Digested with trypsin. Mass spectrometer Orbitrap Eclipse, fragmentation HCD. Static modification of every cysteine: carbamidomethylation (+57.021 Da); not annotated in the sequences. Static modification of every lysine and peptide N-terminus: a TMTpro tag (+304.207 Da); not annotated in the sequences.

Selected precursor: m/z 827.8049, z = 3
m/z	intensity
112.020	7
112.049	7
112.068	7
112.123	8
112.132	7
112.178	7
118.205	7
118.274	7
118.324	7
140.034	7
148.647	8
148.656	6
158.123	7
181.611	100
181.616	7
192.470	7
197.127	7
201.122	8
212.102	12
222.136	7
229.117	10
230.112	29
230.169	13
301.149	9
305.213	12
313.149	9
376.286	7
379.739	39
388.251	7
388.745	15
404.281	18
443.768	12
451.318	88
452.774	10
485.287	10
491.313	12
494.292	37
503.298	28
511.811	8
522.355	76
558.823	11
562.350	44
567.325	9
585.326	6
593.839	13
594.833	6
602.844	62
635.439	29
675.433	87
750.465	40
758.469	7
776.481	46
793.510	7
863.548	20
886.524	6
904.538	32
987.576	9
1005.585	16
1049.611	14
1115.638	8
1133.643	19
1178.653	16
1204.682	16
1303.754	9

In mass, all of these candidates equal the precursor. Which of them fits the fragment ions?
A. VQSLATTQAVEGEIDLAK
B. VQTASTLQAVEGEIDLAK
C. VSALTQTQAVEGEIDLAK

Selected: C, VSALTQTQAVEGEIDLAK. Ion matches (b and y): 13 for A, 12 for B and 17 for C.

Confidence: confident, 99%
Interpreted peaks: {"201.122": "int VE-CO", "212.102": "int TQ-H2O", "229.117": "int VE", "230.112": "int TQ", "301.149": "int TQA", "305.213": "tag ion", "376.286": "a1", "404.281": "b1", "451.318": "y1", "491.313": "b2", "522.355": "y2", "562.350": "b3", "635.439": "y3", "675.433": "b4", "750.465": "y4", "758.469": "b5-H2O", "776.481": "b5", "863.548": "y5", "886.524": "b6-H2O", "904.538": "b6", "987.576": "b7-H2O", "1005.585": "b7", "1049.611": "y7", "1115.638": "b8-H2O", "1133.643": "b8", "1178.653": "y8", "1204.682": "b9", "1303.754": "b10"}